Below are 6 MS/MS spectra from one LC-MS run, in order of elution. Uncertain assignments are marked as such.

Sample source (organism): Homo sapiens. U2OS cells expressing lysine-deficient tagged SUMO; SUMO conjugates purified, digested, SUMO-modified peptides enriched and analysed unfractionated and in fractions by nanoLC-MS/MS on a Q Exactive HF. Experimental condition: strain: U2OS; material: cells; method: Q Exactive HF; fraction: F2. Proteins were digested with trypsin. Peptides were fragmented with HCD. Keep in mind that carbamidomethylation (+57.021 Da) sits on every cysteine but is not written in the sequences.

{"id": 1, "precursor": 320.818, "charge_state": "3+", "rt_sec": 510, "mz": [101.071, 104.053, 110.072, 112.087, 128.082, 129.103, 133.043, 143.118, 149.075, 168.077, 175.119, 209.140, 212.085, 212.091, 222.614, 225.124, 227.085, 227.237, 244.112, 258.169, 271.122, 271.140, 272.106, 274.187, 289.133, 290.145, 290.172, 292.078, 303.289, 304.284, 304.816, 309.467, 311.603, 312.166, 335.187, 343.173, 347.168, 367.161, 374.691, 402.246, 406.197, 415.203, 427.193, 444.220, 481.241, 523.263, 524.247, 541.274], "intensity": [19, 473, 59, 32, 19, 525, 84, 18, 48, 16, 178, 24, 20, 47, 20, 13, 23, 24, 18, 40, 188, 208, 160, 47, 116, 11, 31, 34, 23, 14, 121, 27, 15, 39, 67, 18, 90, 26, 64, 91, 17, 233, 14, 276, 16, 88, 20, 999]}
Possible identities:
1. MCKPPGDR | 99%
Ions assigned: 104.053 immonium M; 112.087 immonium R-NH3; 133.043 immonium C(cam); 175.119 y1; 222.614 y4^2; 271.140 y5^2; 289.133 CK internal; 290.145 y2; 292.078 b2; 335.187 y6^2; 347.168 y3; 367.161 PPGD internal; 406.197 y7-H2O^2; 415.203 y7^2; 427.193 y4-NH3; 444.220 y4; 523.263 y5-H2O; 524.247 y5-NH3; 541.274 y5

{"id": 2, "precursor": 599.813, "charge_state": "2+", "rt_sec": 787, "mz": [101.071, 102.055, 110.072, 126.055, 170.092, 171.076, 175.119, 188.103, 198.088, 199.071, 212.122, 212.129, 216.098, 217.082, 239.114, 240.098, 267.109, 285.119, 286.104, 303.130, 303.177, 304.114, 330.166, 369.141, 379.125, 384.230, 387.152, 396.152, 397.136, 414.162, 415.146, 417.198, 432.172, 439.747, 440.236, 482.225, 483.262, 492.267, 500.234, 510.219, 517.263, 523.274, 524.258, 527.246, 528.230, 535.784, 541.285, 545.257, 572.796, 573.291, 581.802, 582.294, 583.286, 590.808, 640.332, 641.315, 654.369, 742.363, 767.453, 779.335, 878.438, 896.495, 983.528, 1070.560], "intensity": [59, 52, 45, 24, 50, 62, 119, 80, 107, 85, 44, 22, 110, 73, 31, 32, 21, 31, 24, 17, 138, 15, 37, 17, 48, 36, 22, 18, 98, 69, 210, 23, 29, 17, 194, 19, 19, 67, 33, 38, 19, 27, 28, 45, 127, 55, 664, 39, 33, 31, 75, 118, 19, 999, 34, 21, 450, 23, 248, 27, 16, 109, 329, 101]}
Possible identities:
1. QSSELITHQR | 99%
Ions assigned: 101.071 a1; 102.055 immonium E; 110.072 immonium H; 175.119 y1; 188.103 a2; 198.088 b2-H2O; 199.071 b2-NH3; 216.098 b2; 217.082 SE internal; 239.114 TH internal; 285.119 b3-H2O; 286.104 b3-NH3; 303.130 b3; 303.177 y2; 304.114 SSE internal; 330.166 SEL internal; 384.230 y6^2; 414.162 b4-H2O; 415.146 b4-NH3; 417.198 SSEL internal; 432.172 b4; 439.747 y7-H2O^2; 440.236 y3; 483.262 y8-H2O^2; 492.267 y8^2; 517.263 a5; 523.274 y4-H2O; 524.258 y4-NH3; 527.246 b5-H2O; 528.230 b5-NH3; 535.784 y9^2; 541.285 y4; 545.257 b5; 590.808 prec-H2O^2; 640.332 b6-H2O; 641.315 b6-NH3; 654.369 y5; 742.363 b7-NH3; 767.453 y6; 878.438 b8-H2O; 896.495 y7; 983.528 y8; 1070.560 y9

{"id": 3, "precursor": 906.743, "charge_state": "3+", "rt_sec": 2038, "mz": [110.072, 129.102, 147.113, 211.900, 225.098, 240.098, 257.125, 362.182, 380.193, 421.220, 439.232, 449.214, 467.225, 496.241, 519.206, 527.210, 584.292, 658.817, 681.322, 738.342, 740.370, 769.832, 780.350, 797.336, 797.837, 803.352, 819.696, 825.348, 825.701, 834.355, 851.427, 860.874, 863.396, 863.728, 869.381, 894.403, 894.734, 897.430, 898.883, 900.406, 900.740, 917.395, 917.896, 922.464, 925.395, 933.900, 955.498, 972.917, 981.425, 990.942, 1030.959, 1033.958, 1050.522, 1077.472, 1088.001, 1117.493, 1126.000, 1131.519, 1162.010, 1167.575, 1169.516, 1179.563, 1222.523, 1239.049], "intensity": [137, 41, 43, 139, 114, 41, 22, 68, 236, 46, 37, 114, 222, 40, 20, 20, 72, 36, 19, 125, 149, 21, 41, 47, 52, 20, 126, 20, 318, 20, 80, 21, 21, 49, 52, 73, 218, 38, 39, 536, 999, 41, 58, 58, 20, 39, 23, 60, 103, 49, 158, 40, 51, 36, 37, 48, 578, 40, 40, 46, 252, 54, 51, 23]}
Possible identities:
1. ELHSPSSELSSCSHEQALGANYGEK with an M+1 precursor | 90%
Ions assigned: 110.072 immonium H; 129.102 y1-H2O; 147.113 y1; 225.098 HS internal; 362.182 b3-H2O; 380.193 b3; 439.232 a4; 449.214 b4-H2O; 467.225 b4; 496.241 y4; 658.817 y12^2; 681.322 y6; 738.342 b7; 769.832 b14^2; 825.348 b15-H2O^2; 825.701 y23^3; 834.355 b15^2; 851.427 y8; 860.874 y16-NH3^2; 863.396 y24^3; 863.728 y24^3 isotope; 869.381 y16^2; 900.406 prec-H2O^3; 900.740 prec-NH3^3; 922.464 y9; 925.395 b17-NH3^2; 933.900 b17^2; 1033.958 y19^2; 1050.522 y10; 1077.472 y20^2; 1117.493 y21-NH3^2; 1126.000 y21^2; 1169.516 y22^2; 1179.563 y11

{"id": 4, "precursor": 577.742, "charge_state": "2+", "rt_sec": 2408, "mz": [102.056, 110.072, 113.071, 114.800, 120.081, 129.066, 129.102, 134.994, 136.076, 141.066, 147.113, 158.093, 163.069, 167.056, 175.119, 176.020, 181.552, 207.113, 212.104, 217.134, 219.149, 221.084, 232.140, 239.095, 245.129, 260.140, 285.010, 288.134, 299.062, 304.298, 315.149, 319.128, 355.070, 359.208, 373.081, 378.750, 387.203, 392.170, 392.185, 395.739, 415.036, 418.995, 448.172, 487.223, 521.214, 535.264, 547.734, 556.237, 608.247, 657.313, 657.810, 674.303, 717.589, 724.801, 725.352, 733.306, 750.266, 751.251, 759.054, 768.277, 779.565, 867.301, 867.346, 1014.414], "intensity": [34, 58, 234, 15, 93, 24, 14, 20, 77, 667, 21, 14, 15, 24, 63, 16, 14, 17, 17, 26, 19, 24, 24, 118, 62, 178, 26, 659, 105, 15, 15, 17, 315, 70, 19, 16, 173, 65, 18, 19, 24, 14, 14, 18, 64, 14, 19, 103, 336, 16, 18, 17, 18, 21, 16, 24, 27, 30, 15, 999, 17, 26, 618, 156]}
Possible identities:
1. (+43.01)-PFVCSECGR | 99%
Ions assigned: 102.056 immonium E; 113.071 a1; 120.081 immonium F; 141.066 b1; 158.093 y1-NH3; 175.119 y1; 232.140 y2; 260.140 a2; 288.134 b2; 359.208 a3; 387.203 b3; 392.170 y3; 521.214 y4; 608.247 y5; 750.266 y6-H2O; 751.251 y6-NH3; 768.277 y6; 867.346 y7; 1014.414 y8

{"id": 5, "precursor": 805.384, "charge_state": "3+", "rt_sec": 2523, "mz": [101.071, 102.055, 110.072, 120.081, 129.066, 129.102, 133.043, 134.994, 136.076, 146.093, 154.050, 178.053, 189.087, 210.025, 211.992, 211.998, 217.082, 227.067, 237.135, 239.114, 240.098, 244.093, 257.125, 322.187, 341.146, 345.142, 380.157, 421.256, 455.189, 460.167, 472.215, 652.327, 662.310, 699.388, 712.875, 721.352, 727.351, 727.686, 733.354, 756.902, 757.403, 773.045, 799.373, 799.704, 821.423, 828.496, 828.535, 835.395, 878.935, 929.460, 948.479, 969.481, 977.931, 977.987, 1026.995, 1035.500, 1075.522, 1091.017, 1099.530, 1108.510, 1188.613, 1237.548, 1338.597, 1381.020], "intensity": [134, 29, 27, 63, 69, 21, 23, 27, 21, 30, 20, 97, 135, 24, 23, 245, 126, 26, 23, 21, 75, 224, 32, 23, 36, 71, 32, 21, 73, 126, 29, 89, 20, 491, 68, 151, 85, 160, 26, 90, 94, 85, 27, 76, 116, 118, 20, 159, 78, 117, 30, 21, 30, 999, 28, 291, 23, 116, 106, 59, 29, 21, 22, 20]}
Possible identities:
1. SEQDPTDEDPCRGVGPALITTR | 90%
Ions assigned: 101.071 immonium Q; 102.055 immonium E; 133.043 immonium C(cam); 189.087 a2; 217.082 b2; 244.093 QD internal; 341.146 QDP internal; 345.142 b3; 460.167 b4; 699.388 y13^2; 733.354 y20^3; 756.902 y14^2; 757.403 y14^2 isotope; 799.373 prec-H2O^3; 799.704 prec-NH3^3; 821.423 y15^2; 828.496 y8; 878.935 y16^2; 929.460 y17^2; 969.481 y18-NH3^2; 977.987 y18^2; 1026.995 y19-NH3^2; 1035.500 y19^2; 1091.017 y20-NH3^2; 1099.530 y20^2

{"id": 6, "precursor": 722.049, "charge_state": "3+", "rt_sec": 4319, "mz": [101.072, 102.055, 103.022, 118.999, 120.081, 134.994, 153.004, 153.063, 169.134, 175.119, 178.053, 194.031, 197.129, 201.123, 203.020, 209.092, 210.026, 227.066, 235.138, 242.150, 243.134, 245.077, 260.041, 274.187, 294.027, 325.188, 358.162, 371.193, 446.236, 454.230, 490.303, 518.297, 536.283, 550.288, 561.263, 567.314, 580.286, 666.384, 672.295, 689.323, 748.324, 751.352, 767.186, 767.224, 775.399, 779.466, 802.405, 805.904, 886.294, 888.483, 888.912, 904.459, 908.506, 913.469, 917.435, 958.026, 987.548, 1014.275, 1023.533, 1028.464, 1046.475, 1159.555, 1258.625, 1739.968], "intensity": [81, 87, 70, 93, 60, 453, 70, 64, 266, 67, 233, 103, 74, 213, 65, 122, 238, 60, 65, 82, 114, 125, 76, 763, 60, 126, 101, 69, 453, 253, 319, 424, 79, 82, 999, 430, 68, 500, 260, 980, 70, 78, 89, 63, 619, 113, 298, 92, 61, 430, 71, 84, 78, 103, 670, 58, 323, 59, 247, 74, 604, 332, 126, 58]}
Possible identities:
1. Q(+0.98)PIPVQELVLEDLQDGDVR | 50%
2. QPIPVQELVLEDLQDGDVR with an M+1 precursor | 40%
3. QPIPVQ(+0.98)ELVLEDLQDGDVR | 5%
Ions assigned, taking the likeliest candidate: 101.072 immonium Q; 102.055 a1; 169.134 PV-CO internal; 175.119 y1; 197.129 PV internal; 209.092 b2-H2O; 227.066 ED-H2O internal; 242.150 LQ internal; 243.134 EL internal; 245.077 ED internal; 274.187 y2; 325.188 PVQ internal; 358.162 LED internal; 371.193 QEL internal; 446.236 y4; 454.230 PVQE internal; 518.297 b5-H2O; 561.263 y5; 567.314 PVQEL internal; 580.286 y10^2; 666.384 PVQELV internal; 672.295 y6-NH3; 689.323 y6; 775.399 b7-H2O; 802.405 y7; 805.904 y14-H2O^2; 888.483 b8-H2O; 904.459 y16-NH3^2; 917.435 y8; 987.548 b9-H2O; 1028.464 y9-H2O; 1046.475 y9; 1159.555 y10; 1258.625 y11